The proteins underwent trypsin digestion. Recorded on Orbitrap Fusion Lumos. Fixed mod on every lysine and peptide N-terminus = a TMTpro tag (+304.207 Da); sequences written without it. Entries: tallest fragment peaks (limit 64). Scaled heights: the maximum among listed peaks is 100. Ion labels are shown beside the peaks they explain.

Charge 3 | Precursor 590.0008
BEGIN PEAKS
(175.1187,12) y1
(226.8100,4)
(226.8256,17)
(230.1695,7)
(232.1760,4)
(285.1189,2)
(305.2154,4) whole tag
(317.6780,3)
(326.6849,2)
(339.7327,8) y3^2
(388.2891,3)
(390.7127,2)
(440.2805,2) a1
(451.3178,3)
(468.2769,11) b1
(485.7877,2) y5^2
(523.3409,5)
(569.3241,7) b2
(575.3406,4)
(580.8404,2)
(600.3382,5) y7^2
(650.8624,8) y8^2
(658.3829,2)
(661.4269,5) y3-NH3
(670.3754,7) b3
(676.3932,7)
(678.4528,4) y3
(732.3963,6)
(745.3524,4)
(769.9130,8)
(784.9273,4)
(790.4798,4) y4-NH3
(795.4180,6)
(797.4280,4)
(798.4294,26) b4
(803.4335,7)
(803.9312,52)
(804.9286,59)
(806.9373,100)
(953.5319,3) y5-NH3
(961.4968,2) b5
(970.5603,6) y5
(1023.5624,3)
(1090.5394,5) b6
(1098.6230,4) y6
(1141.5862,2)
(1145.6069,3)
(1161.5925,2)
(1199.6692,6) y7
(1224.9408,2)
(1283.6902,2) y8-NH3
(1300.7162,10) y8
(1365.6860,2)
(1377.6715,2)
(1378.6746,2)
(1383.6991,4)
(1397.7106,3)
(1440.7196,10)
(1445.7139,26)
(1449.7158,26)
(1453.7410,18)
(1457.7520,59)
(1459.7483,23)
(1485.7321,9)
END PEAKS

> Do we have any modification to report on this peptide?
The answer is no.

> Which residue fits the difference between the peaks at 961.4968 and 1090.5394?
Taking the difference yields 129.0426, in agreement with glutamate (E), residue mass 129.0426.

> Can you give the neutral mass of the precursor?
The neutral mass is 1766.981 Da, from (m/z − 1.00728) × 3.

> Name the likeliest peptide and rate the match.
YTTQYEAKR, probability 99%

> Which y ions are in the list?
y1, y3, y5, y6, y7 and y8.